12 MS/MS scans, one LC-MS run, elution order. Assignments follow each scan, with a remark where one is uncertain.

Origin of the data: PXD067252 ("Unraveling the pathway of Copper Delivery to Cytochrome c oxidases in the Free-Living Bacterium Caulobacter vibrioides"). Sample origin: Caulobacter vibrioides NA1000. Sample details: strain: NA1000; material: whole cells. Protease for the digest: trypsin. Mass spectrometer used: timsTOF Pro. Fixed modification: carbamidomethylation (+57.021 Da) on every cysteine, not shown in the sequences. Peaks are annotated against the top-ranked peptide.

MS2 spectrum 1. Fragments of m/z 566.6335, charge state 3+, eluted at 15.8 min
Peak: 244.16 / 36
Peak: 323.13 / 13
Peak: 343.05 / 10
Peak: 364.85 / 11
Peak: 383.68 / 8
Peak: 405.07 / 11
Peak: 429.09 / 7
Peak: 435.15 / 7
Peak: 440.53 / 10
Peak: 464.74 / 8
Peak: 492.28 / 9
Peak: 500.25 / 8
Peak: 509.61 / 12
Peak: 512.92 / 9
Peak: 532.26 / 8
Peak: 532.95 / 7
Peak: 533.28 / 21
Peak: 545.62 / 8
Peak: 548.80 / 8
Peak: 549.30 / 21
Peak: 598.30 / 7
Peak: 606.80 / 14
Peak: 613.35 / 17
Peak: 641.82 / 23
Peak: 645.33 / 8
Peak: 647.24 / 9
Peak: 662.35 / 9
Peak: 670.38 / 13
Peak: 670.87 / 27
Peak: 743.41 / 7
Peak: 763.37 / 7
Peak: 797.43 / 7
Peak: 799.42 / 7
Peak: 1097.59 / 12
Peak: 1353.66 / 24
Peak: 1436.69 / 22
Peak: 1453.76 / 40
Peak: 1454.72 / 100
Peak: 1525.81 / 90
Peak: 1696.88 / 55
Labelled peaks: none made
Proposed sequence: unknown

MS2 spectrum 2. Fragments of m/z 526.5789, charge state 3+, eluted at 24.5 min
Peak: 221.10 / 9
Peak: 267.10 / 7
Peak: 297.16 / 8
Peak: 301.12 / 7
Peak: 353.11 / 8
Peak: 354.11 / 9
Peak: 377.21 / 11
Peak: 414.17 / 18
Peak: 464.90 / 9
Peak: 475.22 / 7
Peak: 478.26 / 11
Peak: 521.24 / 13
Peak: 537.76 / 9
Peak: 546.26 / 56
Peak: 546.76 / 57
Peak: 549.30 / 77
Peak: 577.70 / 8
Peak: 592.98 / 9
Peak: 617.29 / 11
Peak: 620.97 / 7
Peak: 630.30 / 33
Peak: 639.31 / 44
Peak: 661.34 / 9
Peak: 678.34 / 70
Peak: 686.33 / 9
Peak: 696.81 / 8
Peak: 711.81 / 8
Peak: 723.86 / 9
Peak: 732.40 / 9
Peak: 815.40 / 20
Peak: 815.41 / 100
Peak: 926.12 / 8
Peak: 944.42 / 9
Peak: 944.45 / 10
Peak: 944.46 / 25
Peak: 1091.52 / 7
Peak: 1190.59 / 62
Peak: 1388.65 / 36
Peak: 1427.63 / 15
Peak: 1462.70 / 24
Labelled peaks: none made
Proposed sequence: no confident match

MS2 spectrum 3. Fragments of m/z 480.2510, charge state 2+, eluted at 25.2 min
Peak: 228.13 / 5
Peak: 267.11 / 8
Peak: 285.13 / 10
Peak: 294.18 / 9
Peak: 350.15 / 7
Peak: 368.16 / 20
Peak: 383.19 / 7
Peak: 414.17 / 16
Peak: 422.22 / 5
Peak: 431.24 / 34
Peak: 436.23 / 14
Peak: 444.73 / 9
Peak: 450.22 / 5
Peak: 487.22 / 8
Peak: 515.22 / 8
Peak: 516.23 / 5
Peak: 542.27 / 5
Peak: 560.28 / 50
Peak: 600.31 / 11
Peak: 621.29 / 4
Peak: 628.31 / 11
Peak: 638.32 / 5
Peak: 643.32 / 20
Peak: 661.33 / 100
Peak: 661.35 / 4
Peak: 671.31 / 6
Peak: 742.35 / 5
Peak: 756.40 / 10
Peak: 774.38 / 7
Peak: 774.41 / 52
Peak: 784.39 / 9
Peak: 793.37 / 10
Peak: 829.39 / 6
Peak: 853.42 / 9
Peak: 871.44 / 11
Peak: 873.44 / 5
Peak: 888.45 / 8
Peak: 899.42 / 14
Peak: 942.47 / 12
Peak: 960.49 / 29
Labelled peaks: none made
Proposed sequence: no peptide assigned

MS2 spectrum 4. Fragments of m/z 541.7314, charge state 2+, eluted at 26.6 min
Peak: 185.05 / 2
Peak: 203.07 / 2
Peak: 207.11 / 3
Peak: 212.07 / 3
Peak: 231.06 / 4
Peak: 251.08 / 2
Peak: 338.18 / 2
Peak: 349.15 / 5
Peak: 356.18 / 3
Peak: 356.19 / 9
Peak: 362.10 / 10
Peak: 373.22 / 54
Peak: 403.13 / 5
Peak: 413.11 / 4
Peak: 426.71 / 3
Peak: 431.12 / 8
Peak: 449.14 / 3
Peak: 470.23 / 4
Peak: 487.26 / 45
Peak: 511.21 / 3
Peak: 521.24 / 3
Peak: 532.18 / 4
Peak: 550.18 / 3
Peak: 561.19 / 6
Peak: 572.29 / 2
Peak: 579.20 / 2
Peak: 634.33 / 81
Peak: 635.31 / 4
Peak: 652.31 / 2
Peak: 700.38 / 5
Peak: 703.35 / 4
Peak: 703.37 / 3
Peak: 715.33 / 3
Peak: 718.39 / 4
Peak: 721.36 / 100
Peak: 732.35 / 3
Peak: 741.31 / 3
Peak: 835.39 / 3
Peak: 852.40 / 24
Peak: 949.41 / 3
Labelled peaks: none made
Proposed sequence: no reliable match

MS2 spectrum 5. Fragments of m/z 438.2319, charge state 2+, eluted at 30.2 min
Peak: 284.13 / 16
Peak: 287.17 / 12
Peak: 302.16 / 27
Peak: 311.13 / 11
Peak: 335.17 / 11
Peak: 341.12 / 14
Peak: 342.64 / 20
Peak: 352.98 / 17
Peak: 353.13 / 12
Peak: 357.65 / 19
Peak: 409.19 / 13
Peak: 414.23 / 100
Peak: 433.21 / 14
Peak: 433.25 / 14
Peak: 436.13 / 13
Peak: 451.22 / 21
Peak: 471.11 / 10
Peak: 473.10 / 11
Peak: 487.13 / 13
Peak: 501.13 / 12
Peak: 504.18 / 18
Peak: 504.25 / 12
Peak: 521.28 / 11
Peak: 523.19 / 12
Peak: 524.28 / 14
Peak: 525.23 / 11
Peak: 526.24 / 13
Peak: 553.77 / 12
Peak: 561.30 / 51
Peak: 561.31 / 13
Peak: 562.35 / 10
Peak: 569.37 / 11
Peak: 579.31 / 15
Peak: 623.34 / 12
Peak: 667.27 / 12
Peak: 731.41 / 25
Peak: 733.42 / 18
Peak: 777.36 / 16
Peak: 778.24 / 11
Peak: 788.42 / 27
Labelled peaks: none made
Proposed sequence: no confident match

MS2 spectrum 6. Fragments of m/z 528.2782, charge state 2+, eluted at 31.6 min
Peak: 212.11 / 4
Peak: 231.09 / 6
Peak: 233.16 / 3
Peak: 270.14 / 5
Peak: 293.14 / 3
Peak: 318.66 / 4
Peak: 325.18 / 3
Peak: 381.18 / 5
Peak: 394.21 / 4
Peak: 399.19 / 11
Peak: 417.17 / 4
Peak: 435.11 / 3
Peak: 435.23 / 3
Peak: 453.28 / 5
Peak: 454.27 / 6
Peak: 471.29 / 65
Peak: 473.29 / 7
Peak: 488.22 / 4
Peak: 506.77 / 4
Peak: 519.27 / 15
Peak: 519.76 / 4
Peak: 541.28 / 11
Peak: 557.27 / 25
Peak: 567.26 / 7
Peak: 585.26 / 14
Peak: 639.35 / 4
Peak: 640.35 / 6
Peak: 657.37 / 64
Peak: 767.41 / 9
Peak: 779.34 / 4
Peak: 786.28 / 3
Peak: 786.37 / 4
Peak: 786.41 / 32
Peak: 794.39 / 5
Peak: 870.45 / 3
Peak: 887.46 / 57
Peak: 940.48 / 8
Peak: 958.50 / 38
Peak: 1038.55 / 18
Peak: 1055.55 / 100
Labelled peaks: none made
Proposed sequence: none found

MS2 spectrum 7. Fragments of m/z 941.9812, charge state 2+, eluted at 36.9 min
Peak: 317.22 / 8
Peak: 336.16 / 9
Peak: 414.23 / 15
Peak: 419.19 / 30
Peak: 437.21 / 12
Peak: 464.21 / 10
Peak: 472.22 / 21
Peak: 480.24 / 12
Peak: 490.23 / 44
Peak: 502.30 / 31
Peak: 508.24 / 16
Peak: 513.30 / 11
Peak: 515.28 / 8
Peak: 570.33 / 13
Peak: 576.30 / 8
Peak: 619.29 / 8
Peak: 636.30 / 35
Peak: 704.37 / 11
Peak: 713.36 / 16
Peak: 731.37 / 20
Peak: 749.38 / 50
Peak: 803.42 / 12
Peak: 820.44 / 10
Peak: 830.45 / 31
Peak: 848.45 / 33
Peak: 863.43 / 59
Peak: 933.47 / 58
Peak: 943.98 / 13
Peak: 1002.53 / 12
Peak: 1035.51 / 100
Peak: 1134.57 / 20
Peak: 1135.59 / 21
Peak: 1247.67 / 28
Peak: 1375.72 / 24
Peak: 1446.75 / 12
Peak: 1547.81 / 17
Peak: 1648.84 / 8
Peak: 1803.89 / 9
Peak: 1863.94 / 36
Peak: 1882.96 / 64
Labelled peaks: none made
Proposed sequence: unidentified

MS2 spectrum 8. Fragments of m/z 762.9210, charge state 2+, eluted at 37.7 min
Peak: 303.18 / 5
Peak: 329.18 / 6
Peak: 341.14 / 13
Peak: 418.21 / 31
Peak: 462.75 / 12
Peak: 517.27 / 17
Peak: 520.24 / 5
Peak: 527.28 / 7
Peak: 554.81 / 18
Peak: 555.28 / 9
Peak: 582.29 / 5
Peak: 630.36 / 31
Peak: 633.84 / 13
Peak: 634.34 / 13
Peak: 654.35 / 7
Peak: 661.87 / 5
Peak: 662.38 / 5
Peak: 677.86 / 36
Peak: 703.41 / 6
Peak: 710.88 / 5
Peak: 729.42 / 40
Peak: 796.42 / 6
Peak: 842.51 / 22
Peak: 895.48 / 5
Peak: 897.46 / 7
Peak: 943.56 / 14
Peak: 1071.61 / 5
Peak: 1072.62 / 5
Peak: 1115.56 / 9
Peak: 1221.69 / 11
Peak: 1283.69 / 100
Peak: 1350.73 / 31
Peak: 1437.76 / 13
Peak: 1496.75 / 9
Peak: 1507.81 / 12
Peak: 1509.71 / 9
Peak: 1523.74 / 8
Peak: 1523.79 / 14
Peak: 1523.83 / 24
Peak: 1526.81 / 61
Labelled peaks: 418.21: y4; 517.27: y5; 630.36: y6; 895.48: b10; 1221.69: b14; 1350.73: b15
Proposed sequence: ALAAGPETLALVGGER (confidence 65%)

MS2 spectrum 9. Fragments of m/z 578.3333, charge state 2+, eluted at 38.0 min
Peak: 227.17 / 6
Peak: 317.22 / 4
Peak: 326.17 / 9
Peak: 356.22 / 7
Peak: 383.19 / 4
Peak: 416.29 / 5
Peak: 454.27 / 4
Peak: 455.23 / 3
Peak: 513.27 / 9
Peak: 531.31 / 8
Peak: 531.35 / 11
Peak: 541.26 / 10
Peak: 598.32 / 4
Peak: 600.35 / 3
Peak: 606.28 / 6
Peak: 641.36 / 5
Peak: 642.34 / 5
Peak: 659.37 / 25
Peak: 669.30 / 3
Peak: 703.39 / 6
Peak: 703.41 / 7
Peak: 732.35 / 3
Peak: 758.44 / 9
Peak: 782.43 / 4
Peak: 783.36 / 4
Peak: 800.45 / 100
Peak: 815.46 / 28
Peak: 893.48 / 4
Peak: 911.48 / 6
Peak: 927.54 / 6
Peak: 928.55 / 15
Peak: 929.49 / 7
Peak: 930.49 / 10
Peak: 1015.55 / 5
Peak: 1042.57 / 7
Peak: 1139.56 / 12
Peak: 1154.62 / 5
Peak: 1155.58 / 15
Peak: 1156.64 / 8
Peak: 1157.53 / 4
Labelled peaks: none made
Proposed sequence: unidentified

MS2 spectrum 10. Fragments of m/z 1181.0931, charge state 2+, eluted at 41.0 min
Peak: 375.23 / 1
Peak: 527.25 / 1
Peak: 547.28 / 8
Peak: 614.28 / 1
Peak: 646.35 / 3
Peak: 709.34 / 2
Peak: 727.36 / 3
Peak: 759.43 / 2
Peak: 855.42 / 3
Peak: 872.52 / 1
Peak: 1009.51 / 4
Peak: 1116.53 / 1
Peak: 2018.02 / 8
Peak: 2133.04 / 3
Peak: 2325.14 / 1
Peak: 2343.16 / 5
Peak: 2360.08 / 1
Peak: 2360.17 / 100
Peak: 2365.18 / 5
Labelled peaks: none made
Proposed sequence: not identified
Seems to contain ions of: LNDPSSIQGGFNSGNLLVGDISR, charge 2, m/z 1180.60; its peaks: 375.23: y3; 527.25: b5; 547.28: y5; 614.28: b6; 646.35: y6; 727.36: b7; 759.43: y7; 855.42: b8; 872.52: y8; 1116.53: b11

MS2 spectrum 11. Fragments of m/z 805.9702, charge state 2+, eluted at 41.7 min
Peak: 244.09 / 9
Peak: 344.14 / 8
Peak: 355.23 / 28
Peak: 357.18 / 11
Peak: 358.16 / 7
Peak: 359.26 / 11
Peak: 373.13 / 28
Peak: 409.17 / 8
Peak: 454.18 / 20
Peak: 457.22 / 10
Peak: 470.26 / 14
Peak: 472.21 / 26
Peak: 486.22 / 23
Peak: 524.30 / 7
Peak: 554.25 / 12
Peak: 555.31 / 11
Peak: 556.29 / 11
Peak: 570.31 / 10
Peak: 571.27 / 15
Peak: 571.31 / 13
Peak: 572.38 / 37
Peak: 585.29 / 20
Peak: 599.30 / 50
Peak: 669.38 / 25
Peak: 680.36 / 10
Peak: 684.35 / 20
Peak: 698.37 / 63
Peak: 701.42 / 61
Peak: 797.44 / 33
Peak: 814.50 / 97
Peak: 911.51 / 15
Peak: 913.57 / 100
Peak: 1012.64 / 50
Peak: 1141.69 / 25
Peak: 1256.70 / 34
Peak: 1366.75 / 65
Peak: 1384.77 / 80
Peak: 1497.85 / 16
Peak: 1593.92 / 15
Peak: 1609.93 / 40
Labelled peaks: none made
Proposed sequence: not identified

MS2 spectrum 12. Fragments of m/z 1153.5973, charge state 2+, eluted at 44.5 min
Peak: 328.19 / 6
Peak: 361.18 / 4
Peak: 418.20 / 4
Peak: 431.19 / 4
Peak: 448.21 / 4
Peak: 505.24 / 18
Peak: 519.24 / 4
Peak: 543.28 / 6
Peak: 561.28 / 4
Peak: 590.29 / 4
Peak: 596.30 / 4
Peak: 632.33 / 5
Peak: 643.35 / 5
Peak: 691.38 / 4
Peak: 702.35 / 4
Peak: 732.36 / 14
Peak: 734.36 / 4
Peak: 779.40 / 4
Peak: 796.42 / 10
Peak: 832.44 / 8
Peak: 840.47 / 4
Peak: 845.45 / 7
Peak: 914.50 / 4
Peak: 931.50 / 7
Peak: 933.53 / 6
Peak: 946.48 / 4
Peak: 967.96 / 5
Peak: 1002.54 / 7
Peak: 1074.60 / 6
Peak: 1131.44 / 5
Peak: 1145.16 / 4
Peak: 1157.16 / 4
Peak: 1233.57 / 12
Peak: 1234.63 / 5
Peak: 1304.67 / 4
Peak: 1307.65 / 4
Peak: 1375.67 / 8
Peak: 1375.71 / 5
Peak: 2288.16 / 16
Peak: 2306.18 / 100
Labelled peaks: none made
Proposed sequence: unassigned